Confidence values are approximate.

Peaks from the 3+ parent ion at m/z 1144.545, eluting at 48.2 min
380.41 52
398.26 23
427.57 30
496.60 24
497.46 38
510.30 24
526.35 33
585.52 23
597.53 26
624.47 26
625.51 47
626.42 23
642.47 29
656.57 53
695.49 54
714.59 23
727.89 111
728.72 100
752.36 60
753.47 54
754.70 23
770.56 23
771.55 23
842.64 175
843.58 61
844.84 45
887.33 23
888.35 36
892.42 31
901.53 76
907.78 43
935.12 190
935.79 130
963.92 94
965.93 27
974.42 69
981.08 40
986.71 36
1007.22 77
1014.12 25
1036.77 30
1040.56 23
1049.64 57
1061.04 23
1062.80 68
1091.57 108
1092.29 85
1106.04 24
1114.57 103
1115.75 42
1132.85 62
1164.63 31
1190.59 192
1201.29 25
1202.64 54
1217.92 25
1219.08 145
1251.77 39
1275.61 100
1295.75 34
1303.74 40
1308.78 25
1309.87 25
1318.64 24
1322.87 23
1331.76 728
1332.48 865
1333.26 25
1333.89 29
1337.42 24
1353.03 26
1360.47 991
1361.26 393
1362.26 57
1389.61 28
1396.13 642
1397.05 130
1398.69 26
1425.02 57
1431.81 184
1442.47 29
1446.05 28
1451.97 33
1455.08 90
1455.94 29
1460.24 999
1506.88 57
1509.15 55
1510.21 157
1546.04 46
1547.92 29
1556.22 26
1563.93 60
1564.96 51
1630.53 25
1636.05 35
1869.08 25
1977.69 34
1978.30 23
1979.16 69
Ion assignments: none made
ID: unassigned
Measured neutral mass: 3430.613 Da

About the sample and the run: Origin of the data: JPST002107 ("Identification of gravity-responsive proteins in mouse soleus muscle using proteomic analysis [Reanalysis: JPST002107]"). Species sampled: Mus musculus. Conditions of this sample: strain: C57BL/6J; material: soleus muscle; treatment: hypergravity. Digestion of the proteins employed trypsin. Run on LTQ Orbitrap Elite. MS2 resolution: low (0.5 m/z tolerance).